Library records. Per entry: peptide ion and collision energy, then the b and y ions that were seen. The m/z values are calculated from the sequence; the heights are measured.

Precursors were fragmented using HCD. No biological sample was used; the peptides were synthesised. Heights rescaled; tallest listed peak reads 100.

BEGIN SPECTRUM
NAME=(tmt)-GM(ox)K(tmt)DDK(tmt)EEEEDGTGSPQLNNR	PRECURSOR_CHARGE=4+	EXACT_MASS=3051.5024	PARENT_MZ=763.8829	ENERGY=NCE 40
No. | mz | RA [%] | annotation
1 | 175.119 | 26.0 | y1
2 | 287.192 | 7.0 | b1
3 | 289.162 | 8.0 | y2
4 | 371.204 | 25.0 | y6++
5 | 403.205 | 19.0 | y3
6 | 414.720 | 2.0 | y7++
7 | 453.760 | 3.0 | b4++
8 | 511.273 | 5.0 | b5++
9 | 516.289 | 39.0 | y4
10 | 522.265 | 1.0 | y10++
11 | 546.299 | 2.0 | b8+++
12 | 589.313 | 2.0 | b9+++
13 | 632.327 | 3.0 | b10+++
14 | 644.347 | 36.0 | y5
15 | 670.670 | 7.0 | b11+++
16 | 689.677 | 4.0 | b12+++
17 | 741.400 | 100.0 | y6
18 | 771.377 | 4.0 | b15+++
19 | 828.432 | 18.0 | y7
20 | 846.414 | 3.0 | b17+++
21 | 873.768 | 6.0 | y19+++
22 | 885.454 | 43.0 | y8
23 | 986.501 | 12.0 | y9
24 | 1016.493 | 17.0 | y16++
25 | 1043.523 | 85.0 | y10
26 | 1074.006 | 7.0 | y17++
27 | 1158.550 | 17.0 | y11
28 | 1287.592 | 11.0 | y12
29 | 1416.635 | 8.0 | y13
30 | 1545.678 | 4.0 | y14
31 | 1674.720 | 3.0 | y15
END SPECTRUM

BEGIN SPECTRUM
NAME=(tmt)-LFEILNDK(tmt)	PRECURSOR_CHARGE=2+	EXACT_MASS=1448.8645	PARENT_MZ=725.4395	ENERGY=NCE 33
No. | mz | RA [%] | annotation
1 | 343.254 | 60.0 | b1
2 | 376.276 | 100.0 | y1
3 | 490.323 | 27.0 | b2
4 | 491.303 | 14.0 | y2
5 | 605.346 | 37.0 | y3
6 | 619.365 | 63.0 | b3
7 | 718.430 | 41.0 | y4
8 | 732.449 | 45.0 | b4
9 | 831.514 | 36.0 | y5
10 | 845.533 | 32.0 | b5
11 | 959.576 | 16.0 | b6
12 | 960.556 | 27.0 | y6
13 | 1074.603 | 60.0 | b7
14 | 1107.625 | 56.0 | y7
END SPECTRUM

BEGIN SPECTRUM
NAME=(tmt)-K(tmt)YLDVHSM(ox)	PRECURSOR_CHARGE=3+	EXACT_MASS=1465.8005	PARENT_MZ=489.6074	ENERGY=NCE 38
No. | mz | RA [%] | annotation
1 | 166.053 | 5.0 | y1
2 | 253.085 | 9.0 | y2
3 | 294.218 | 1.0 | b1++
4 | 375.749 | 2.0 | b2++
5 | 390.144 | 2.0 | y3
6 | 432.291 | 2.0 | b3++
7 | 489.213 | 1.0 | y4
8 | 489.805 | 100.0 | b4++
9 | 539.339 | 24.0 | b5++
10 | 607.869 | 3.0 | b6++
11 | 978.602 | 4.0 | b4
12 | 1077.671 | 1.0 | b5
END SPECTRUM

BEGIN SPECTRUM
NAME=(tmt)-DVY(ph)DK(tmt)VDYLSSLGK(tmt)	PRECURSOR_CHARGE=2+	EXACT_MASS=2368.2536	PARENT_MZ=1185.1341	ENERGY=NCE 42
No. | mz | RA [%] | annotation
1 | 345.197 | 100.0 | b1
2 | 376.276 | 63.0 | y1
3 | 433.297 | 86.0 | y2
4 | 444.266 | 31.0 | b2
5 | 546.381 | 31.0 | y3
6 | 633.413 | 34.0 | y4
7 | 720.445 | 43.0 | y5
8 | 784.477 | 18.0 | y10++
9 | 802.322 | 52.0 | b4
10 | 833.529 | 23.0 | y6
11 | 841.990 | 3.0 | y11++
12 | 996.593 | 36.0 | y7
13 | 1111.620 | 12.0 | y8
14 | 1159.580 | 11.0 | b5
15 | 1210.688 | 6.0 | y9
16 | 1258.648 | 7.0 | b6
17 | 1373.675 | 18.0 | b7
18 | 1536.739 | 5.0 | b8
19 | 1567.946 | 4.0 | y10
END SPECTRUM

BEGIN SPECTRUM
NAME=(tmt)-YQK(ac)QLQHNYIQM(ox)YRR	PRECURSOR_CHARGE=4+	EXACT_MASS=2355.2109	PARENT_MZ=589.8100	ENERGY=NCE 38
No. | mz | RA [%] | annotation
1 | 166.114 | 1.0 | y2++
2 | 175.119 | 56.0 | y1
3 | 247.645 | 8.0 | y3++
4 | 321.163 | 2.0 | y4++
5 | 331.220 | 4.0 | y2
6 | 346.202 | 94.0 | b3++
7 | 393.234 | 34.0 | b1
8 | 410.232 | 17.0 | b4++
9 | 432.880 | 18.0 | y9+++
10 | 441.734 | 4.0 | y6++
11 | 466.774 | 9.0 | b5++
12 | 492.260 | 10.0 | b9+++
13 | 494.283 | 8.0 | y3
14 | 513.261 | 6.0 | y11+++
15 | 521.292 | 100.0 | b2
16 | 523.266 | 14.0 | y7++
17 | 580.287 | 36.0 | y8++
18 | 599.333 | 12.0 | b7++
19 | 648.817 | 45.0 | y9++
20 | 656.354 | 36.0 | b8++
21 | 691.398 | 93.0 | b3
22 | 712.846 | 23.0 | y10++
23 | 737.886 | 75.0 | b9++
24 | 769.377 | 18.0 | y5
25 | 794.428 | 6.0 | b10++
26 | 819.456 | 90.0 | b4
27 | 833.418 | 7.0 | y12++
28 | 932.540 | 24.0 | b5
29 | 1060.599 | 15.0 | b6
END SPECTRUM

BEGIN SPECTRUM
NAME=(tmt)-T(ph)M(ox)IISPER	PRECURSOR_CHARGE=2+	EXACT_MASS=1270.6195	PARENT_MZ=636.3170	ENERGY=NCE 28
No. | mz | RA [%] | annotation
1 | 175.119 | 100.0 | y1
2 | 401.214 | 43.0 | y3
3 | 411.184 | 77.0 | b1
4 | 488.246 | 92.0 | y4
5 | 558.220 | 8.0 | b2
6 | 601.330 | 48.0 | y5
7 | 671.304 | 32.0 | b3
8 | 714.414 | 21.0 | y6
9 | 784.388 | 52.0 | b4
10 | 861.450 | 38.0 | y7
11 | 871.420 | 13.0 | b5
12 | 1097.515 | 23.0 | b7
END SPECTRUM

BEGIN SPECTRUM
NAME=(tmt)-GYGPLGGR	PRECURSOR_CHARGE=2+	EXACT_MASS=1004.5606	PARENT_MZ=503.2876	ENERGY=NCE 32
No. | mz | RA [%] | annotation
1 | 175.119 | 87.0 | y1
2 | 232.140 | 6.0 | y2
3 | 287.192 | 22.0 | b1
4 | 289.162 | 9.0 | y3
5 | 402.246 | 5.0 | y4
6 | 450.255 | 29.0 | b2
7 | 499.299 | 16.0 | y5
8 | 507.276 | 100.0 | b3
9 | 556.320 | 32.0 | y6
10 | 604.329 | 9.0 | b4
11 | 717.413 | 99.0 | b5
12 | 719.383 | 21.0 | y7
13 | 774.435 | 50.0 | b6
14 | 831.456 | 57.0 | b7
END SPECTRUM

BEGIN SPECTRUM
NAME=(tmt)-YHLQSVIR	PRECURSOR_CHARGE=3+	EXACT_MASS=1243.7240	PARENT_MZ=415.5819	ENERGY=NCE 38
No. | mz | RA [%] | annotation
1 | 175.119 | 86.8 | y1
2 | 265.650 | 24.2 | b2++
3 | 288.203 | 14.3 | y2
4 | 322.192 | 2.2 | b3++
5 | 358.227 | 3.3 | y6++
6 | 386.221 | 4.4 | b4++
7 | 387.271 | 17.6 | y3
8 | 393.234 | 100.0 | b1
9 | 429.737 | 2.2 | b5++
10 | 474.303 | 63.7 | y4
11 | 530.292 | 91.2 | b2
12 | 602.362 | 31.9 | y5
13 | 643.377 | 9.9 | b3
14 | 715.446 | 11.0 | y6
END SPECTRUM

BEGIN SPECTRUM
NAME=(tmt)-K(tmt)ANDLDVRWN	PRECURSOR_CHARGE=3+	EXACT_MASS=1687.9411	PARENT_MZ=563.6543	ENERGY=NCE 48
No. | mz | RA [%] | annotation
1 | 133.061 | 7.0 | y1
2 | 294.218 | 14.0 | b1++
3 | 319.140 | 10.0 | y2
4 | 329.736 | 6.0 | b2++
5 | 386.758 | 14.0 | b3++
6 | 444.271 | 100.0 | b4++
7 | 475.241 | 4.0 | y3
8 | 500.813 | 10.0 | b5++
9 | 558.327 | 63.0 | b6++
10 | 574.310 | 45.0 | y4
11 | 587.428 | 4.0 | b1
12 | 607.861 | 4.0 | b7++
13 | 689.337 | 1.0 | y5
14 | 802.421 | 4.0 | y6
15 | 887.535 | 4.0 | b4
16 | 1102.528 | 2.0 | y9
17 | 1115.646 | 2.0 | b6
END SPECTRUM

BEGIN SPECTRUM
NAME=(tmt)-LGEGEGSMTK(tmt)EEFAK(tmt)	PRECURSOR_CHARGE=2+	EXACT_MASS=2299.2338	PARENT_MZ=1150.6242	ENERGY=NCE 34
No. | mz | RA [%] | annotation
1 | 343.254 | 48.0 | b1
2 | 376.276 | 100.0 | y1
3 | 400.276 | 19.0 | b2
4 | 447.313 | 40.0 | y2
5 | 529.318 | 46.0 | b3
6 | 586.340 | 15.0 | b4
7 | 594.381 | 41.0 | y3
8 | 655.890 | 4.0 | y7++
9 | 715.382 | 43.0 | b5
10 | 721.410 | 5.0 | y8++
11 | 723.424 | 36.0 | y4
12 | 724.895 | 7.0 | b10++
13 | 764.926 | 5.0 | y9++
14 | 772.404 | 13.0 | b6
15 | 789.416 | 10.0 | b11++
16 | 793.437 | 26.0 | y10++
17 | 852.466 | 30.0 | y5
18 | 853.937 | 39.0 | b12++
19 | 857.958 | 4.0 | y11++
20 | 859.436 | 23.0 | b7
21 | 886.469 | 29.0 | y12++
22 | 927.471 | 25.0 | b13++
23 | 950.990 | 7.0 | y13++
24 | 962.990 | 16.0 | b14++
25 | 979.501 | 30.0 | y14++
26 | 990.476 | 16.0 | b8
27 | 1091.524 | 18.0 | b9
28 | 1209.724 | 19.0 | y6
29 | 1310.772 | 25.0 | y7
30 | 1441.812 | 12.0 | y8
31 | 1448.782 | 12.0 | b10
32 | 1528.844 | 7.0 | y9
33 | 1577.825 | 16.0 | b11
34 | 1585.866 | 26.0 | y10
35 | 1706.867 | 20.0 | b12
36 | 1714.909 | 5.0 | y11
37 | 1771.930 | 16.0 | y12
38 | 1853.936 | 10.0 | b13
39 | 1924.973 | 9.0 | b14
40 | 1957.994 | 14.0 | y14
END SPECTRUM

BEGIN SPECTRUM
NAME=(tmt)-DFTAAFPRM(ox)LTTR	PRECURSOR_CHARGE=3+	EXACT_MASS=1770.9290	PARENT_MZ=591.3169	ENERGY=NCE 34
No. | mz | RA [%] | annotation
1 | 175.119 | 91.0 | y1
2 | 276.167 | 26.0 | y2
3 | 345.197 | 39.0 | b1
4 | 377.214 | 15.0 | y3
5 | 445.747 | 8.0 | y7++
6 | 490.298 | 16.0 | y4
7 | 492.266 | 16.0 | b2
8 | 519.282 | 3.0 | y8++
9 | 568.309 | 34.0 | b8++
10 | 590.319 | 3.0 | y10++
11 | 593.313 | 24.0 | b3
12 | 637.334 | 7.0 | y5
13 | 640.843 | 4.0 | y11++
14 | 641.826 | 5.0 | b9++
15 | 664.350 | 66.0 | b4
16 | 698.368 | 6.0 | b10++
17 | 714.377 | 15.0 | y12++
18 | 735.387 | 100.0 | b5
19 | 748.892 | 12.0 | b11++
20 | 799.416 | 14.0 | b12++
21 | 882.456 | 25.0 | b6
END SPECTRUM

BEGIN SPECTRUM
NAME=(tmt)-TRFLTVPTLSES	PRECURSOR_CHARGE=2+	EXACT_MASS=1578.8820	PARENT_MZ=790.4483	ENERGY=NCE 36
No. | mz | RA [%] | annotation
1 | 106.050 | 5.0 | y1
2 | 235.092 | 8.0 | y2
3 | 322.124 | 10.0 | y3
4 | 331.218 | 2.0 | b1
5 | 435.209 | 4.0 | y4
6 | 474.297 | 42.0 | b6++
7 | 487.319 | 6.0 | b2
8 | 522.824 | 35.0 | b7++
9 | 536.256 | 1.0 | y5
10 | 573.348 | 100.0 | b8++
11 | 629.890 | 51.0 | b9++
12 | 633.309 | 19.0 | y6
13 | 634.387 | 1.0 | b3
14 | 673.406 | 40.0 | b10++
15 | 732.377 | 1.0 | y7
16 | 737.927 | 19.0 | b11++
17 | 747.471 | 6.0 | b4
18 | 848.519 | 18.0 | b5
19 | 947.588 | 41.0 | b6
20 | 1145.688 | 19.0 | b8
21 | 1249.679 | 1.0 | y11
22 | 1258.772 | 5.0 | b9
23 | 1345.804 | 3.0 | b10
END SPECTRUM